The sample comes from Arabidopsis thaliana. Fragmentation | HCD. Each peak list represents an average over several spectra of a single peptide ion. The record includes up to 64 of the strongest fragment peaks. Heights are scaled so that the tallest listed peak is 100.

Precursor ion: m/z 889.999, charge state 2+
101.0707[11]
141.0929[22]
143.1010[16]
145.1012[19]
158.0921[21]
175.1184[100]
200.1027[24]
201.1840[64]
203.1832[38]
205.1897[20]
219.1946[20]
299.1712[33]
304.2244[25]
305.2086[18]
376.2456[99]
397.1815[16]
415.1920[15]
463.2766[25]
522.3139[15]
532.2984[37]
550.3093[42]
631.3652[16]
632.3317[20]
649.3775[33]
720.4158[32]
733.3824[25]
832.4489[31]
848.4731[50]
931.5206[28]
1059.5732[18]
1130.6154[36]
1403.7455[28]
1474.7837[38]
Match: [+304.2054]-ASSVAQVVTSLQER
Confidence: 99%
Competing matches: nothing close
Modified residues: an iTRAQ 8-plex tag on the N-terminus
Formula: C68[13C]7H131N22[15N]O26
Calculated mass: 1777.9841 Da
Intensity explained: 73%
Species: Arabidopsis thaliana
Assignments: 101.0707 immonium Q | 158.0921 y1-NH3 | 175.1184 y1 | 200.1027 internal-AQ | 299.1712 internal-VAQ | 305.2086 tag ion | 376.2456 b1 | 415.1920 y3-NH3 | 463.2766 b2 | 522.3139 a3 | 532.2984 b3-H2O | 550.3093 b3 | 631.3652 b4-H2O | 632.3317 y5 | 649.3775 b4 | 720.4158 b5 | 733.3824 y6 | 832.4489 y7 | 848.4731 b6 | 931.5206 y8 | 1059.5732 y9 | 1130.6154 y10 | 1403.7455 y13